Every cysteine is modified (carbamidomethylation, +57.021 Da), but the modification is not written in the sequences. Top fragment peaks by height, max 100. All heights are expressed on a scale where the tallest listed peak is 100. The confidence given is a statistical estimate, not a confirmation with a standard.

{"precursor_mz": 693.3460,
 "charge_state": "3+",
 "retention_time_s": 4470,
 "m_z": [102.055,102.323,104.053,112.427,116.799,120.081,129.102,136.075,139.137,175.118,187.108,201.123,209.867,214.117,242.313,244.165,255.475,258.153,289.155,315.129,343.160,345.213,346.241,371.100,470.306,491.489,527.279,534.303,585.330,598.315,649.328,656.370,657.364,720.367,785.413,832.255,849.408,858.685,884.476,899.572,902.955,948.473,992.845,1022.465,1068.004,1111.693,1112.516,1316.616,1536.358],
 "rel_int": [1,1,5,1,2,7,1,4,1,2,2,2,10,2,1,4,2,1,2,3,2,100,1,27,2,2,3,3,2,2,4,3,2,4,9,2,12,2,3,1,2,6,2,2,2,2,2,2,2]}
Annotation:
m/z 175.118: y1 +R
m/z 534.303: y4 +VLM(+15.99)
m/z 649.328: y5 +D
m/z 720.367: y6 +A
m/z 849.408: y7 +E
m/z 948.473: y8 +V
m/z 214.117: b2 +VN
m/z 343.160: b3 +E
m/z 527.279: b5 +AL
m/z 598.315: b6 +A
m/z 258.153: y2-64
m/z 470.306: y4-64
m/z 585.330: y5-64
m/z 656.370: y6-64
m/z 785.413: y7-64
m/z 884.476: y8-64
m/z 102.055: E immonium
m/z 104.053: M immonium
Proposed sequence: VNEALASSLNMVEADVLM(+15.99)R, probability 99%
Chemical formula: C86H148N24O31S2
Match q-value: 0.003
Measured neutral mass: 2077.016 Da
Residues the ladder does not order: V1-N2, A4-L5, S7-M11, V16-M18

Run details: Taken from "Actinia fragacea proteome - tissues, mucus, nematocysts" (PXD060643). Sample organism: Actinia fragacea. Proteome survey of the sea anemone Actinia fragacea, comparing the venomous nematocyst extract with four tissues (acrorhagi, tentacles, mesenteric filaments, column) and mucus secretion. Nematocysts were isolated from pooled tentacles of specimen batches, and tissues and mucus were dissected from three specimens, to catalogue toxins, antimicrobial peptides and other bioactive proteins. Experimental condition: extract: SDT buffer protein extract, trypsin digest. Protease: trypsin. Fragment spectra were generated by HCD and measured on Q Exactive HF.